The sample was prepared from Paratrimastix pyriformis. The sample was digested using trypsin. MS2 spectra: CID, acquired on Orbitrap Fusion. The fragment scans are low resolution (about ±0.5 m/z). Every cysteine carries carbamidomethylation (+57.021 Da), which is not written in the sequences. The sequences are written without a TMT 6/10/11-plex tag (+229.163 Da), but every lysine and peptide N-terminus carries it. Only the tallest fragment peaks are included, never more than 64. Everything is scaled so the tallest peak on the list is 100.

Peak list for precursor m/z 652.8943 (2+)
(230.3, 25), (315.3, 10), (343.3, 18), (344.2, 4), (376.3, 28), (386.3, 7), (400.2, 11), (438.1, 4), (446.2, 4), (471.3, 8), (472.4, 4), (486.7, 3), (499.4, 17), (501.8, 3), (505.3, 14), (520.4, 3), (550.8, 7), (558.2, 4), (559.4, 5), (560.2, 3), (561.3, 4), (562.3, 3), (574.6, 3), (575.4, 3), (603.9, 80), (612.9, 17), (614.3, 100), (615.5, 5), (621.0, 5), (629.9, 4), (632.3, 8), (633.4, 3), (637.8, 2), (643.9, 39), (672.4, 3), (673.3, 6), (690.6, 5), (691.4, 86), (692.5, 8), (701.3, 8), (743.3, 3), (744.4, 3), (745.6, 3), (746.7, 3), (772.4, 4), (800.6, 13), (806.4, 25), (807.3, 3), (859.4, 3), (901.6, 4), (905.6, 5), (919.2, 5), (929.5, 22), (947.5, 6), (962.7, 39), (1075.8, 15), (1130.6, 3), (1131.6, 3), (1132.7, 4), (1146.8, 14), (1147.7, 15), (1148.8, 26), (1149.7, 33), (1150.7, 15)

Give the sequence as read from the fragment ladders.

Since the precursor at m/z 652.8943 has charge 2+, its neutral mass is 1303.774 Da.

y fragments, read from the C-terminus, starting with one water and one proton (19.018):
y1 376.3: +357.3 = K(+229.16)
y2 505.3: +129.0 = E
y ion 691.4: +186.1 = a gap that may be W, or A + D, or E + G, or S + V (this step gives no order)
y ion 806.4: +115.0 = D
y ion 905.6: +99.2 = V
y ion 962.7: +57.1 = G
Gap from the last y ion to MH+: 342.1 = L/I with the terminal +229.16

For the b series, read from the N-terminus and start from a proton (1.007):
b1 343.3: +342.3 = L/I with the terminal +229.16
b2 400.2: +56.9 = G
b3 499.4: +99.2 = V
b4 614.3: +114.9 = D
b5 701.3: +87.0 = S
b6 800.6: +99.3 = V
b7 929.5: +128.9 = E
From the end of the b ladder to the whole peptide (MH+, less water): 357.3 = K(+229.16)

Assigned peptide LGVDSVEK, theoretical mass 1303.775 Da. The mass differences alone cannot distinguish L from I.

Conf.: confident
Ion assignments: 315.3 [a1+] | 343.3 [b1+] | 376.3 [y1+] | 400.2 [b2+] | 471.3 [a3+] | 499.4 [b3+] | 505.3 [y2+] | 614.3 [b4+] | 615.5 [b4+ iso1] | 643.9 [precursor-H2O++] | 691.4 [y4+] | 692.5 [y4+ iso1] | 701.3 [b5+] | 772.4 [a6+] | 800.6 [b6+] | 806.4 [y5+] | 807.3 [y5+ iso1] | 905.6 [y6+] | 929.5 [b7+] | 962.7 [y7+]